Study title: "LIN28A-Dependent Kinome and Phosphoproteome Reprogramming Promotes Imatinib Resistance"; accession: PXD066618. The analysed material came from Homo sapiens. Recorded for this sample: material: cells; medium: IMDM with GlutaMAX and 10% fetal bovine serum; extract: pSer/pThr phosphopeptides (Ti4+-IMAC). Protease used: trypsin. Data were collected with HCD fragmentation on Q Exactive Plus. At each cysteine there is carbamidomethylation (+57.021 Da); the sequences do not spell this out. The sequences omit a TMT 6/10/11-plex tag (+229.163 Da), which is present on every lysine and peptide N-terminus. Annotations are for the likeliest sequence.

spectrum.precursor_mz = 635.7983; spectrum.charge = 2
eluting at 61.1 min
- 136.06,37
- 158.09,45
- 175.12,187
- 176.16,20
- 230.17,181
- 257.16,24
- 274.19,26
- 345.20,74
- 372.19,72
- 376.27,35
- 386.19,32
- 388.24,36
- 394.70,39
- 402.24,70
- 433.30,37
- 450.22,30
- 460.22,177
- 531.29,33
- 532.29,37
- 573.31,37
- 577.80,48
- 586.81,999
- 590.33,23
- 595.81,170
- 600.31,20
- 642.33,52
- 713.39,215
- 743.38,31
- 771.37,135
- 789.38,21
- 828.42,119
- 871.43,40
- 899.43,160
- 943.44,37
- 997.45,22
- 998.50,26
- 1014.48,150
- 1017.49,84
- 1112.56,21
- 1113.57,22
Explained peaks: 158.09: y1-NH3, 175.12: y1, 230.17: tag ion, 257.16: y2-NH3, 274.19: y2, 345.20: b1, 402.24: y3, 460.22: b2, 531.29: y4, 573.31: b3, 586.81: prec-H3PO4^2+, 600.31: y5-H3PO4, 642.33: b4-H3PO4, 713.39: y6-H3PO4, 771.37: b5-H3PO4, 828.42: y7-H3PO4, 899.43: b6-H3PO4, 998.50: b7-H3PO4
Interpretation: DDIS(ph)EQVR
Assignment confidence: 0.99
Precursor error: +1.2 ppm; Matched intensity: 71%; Source protein: Transmembrane protein 184C (TMEM184C, Q9NVA4); Residues: 341-348; Species: Homo sapiens